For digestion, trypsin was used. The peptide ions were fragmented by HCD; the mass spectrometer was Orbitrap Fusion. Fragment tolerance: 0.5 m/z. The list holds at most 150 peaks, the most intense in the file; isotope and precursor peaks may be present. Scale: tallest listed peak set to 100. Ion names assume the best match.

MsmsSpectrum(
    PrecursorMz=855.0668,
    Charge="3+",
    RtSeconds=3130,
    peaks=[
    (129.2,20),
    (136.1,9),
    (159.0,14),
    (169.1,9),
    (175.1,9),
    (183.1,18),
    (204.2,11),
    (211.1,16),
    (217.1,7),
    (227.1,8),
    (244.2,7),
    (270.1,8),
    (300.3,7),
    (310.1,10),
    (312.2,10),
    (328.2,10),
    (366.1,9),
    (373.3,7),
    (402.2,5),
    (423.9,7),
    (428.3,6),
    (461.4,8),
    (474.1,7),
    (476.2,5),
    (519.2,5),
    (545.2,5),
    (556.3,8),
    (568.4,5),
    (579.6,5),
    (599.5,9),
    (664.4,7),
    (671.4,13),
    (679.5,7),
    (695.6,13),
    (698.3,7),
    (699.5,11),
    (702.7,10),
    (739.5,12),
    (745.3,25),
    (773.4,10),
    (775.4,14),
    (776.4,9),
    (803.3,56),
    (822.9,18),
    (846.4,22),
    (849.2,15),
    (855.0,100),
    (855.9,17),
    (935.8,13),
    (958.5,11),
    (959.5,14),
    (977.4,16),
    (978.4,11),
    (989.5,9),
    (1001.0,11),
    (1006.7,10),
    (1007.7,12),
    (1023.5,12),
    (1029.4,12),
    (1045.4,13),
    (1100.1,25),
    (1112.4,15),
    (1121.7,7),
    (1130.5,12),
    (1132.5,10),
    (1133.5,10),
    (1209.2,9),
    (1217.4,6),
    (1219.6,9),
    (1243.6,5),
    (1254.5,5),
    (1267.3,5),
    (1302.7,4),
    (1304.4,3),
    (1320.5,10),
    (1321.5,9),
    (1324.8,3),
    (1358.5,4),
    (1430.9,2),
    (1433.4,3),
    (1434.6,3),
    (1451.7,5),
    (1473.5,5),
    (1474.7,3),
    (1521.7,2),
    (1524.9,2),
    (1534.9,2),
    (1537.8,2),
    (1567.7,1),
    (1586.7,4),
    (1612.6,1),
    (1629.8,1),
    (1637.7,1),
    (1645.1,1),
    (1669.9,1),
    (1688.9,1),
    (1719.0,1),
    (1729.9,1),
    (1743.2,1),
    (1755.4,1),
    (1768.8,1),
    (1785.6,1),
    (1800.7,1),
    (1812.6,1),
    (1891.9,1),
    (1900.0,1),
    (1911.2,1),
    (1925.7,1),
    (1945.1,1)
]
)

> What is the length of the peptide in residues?
Length: 22 residues.

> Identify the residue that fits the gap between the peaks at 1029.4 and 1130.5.
The gap is 101.1, which matches threonine (T), residue mass 101.0.

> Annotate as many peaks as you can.
- y4, 519.2
- y6 +PE, 745.3
- y7 +T, 846.4
- y7++, 423.9
- y8 +M, 977.4
- y11 +DDL, 1320.5
- y13 +TI, 1534.9
- b7, 803.3
- b7++, 402.2
- b9 +PE, 1029.4
- b10 +T, 1130.5
- b11 +I, 1243.6
- b12 +D, 1358.5
- b13 +D, 1473.5
- b14 +L, 1586.7
- b17++ +MTP, 958.5
- b21++, 1209.2
- y8-H2O, 959.5
- b10-H2O, 1112.4
- a7, 775.4
- a1 or y1-H2O, 129.2
- prec-H2O+++, 849.2
- y8 M+1, 978.4
- y11 M+1, 1321.5
- b13 M+1, 1474.7

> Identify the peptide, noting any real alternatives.
- RDEESSVPETIDDLMTPEEKDK (good, 90%)

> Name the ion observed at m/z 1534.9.
The peak at m/z 1534.9 is the ion y13, which here means the last 13 residues (TIDDLMTPEEKDK), charge 1+.

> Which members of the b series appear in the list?
b7, b9, b10, b11, b12, b13, b14, b17 and b21.

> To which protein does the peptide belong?
Intermembrane lipid transfer protein VPS13C (Vps13c, Q8BX70), residues 485 to 506.

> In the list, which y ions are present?
y4, y6, y7, y8, y11 and y13.